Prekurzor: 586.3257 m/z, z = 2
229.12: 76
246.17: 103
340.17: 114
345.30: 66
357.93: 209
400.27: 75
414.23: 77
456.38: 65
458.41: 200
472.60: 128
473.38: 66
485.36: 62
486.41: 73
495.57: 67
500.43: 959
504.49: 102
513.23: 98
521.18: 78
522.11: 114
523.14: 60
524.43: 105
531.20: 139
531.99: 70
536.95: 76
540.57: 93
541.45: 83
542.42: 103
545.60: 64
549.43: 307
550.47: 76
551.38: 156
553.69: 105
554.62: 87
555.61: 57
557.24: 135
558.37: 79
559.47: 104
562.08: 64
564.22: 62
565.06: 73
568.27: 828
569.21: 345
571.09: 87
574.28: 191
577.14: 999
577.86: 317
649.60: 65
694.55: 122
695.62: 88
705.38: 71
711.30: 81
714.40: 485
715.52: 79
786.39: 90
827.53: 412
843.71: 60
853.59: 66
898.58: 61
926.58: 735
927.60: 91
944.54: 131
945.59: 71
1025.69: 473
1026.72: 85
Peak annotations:
  246.17 y2
  345.30 y3
  357.93 b5++
  458.41 y4
  500.43 y8++
  577.14 precursor-H2O++
  714.40 b5
  827.53 b6
  843.71 y7
  898.58 a7
  926.58 b7
  927.60 b7 isotope
  1025.69 b8
  1026.72 b8 isotope
Call: (+57.02)-DRQQEIVVK (confidence 60%); or D(+57.02)RQQEIVVK (confidence 25%); or other (confidence 15%)
These differ only in where the modification sits.
Measured neutral mass: 1170.637 Da

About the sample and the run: Taxon: Staphylococcus aureus subsp. aureus str. Newman. Glass-bead lysis, TCEP reduction, iodoacetamide alkylation, tryptic in-solution digest, C18 ZipTip desalting; nanoLC (20 cm C18, 180 min acetonitrile gradient) on Orbitrap Elite/Velos Pro, full scan at 60,000 resolution, top-20 CID MS/MS in ion trap. The enzyme used for digestion was trypsin. Fragmentation technique: CID. MS2 resolution: low (0.5 m/z tolerance).